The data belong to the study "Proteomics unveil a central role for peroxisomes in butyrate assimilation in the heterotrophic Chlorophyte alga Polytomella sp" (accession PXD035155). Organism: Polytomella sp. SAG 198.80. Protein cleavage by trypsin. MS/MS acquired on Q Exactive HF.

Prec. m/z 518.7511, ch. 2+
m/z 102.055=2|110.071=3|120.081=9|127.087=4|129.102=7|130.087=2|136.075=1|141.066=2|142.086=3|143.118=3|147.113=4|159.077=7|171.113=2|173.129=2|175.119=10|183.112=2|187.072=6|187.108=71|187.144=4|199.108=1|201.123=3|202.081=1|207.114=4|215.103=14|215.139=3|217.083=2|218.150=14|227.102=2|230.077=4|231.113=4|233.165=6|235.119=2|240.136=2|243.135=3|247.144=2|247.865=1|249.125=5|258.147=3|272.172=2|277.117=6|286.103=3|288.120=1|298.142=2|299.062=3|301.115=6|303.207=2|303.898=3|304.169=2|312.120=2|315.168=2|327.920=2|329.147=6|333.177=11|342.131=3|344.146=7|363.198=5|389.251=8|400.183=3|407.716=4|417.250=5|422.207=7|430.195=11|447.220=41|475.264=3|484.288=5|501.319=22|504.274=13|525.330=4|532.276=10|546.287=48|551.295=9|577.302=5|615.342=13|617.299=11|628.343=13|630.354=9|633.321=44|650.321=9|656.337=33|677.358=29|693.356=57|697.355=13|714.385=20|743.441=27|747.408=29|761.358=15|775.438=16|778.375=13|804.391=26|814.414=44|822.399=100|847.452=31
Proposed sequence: DVEFVNDAK (99%)
Mods: none
Elemental formula: C45H69N11O17
Calculated mass: 1035.4873 Da
Matched intensity: 46%
Protein: Inosine-5'-monophosphate dehydrogenase (PPAR00522_LOCUS1861, A0A7S0UKQ8)
Residues: 155-163
Neutral mass: 1035.488 Da
Ions assigned: [(822.399, "y7"), (187.108, "a2"), (693.356, "y6"), (546.287, "y5"), (447.220, "y4"), (804.391, "y7-H2O"), (215.103, "b2"), (218.150, "y2"), (430.195, "y4-NH3"), (333.177, "y3"), (120.081, "imm F"), (344.146, "b3"), (159.077, "internal DA-CO"), (129.102, "y1-H2O"), (329.147, "internal VND"), (277.117, "internal EF"), (301.115, "internal NDA"), (187.072, "internal DA"), (249.125, "internal EF-CO"), (147.113, "y1"), (230.077, "internal ND"), (400.183, "internal VNDA"), (201.123, "y2-NH3"), (247.144, "internal FV"), (102.055, "imm E"), (315.168, "y3-H2O"), (130.087, "y1-NH3"), (202.081, "internal ND-CO")]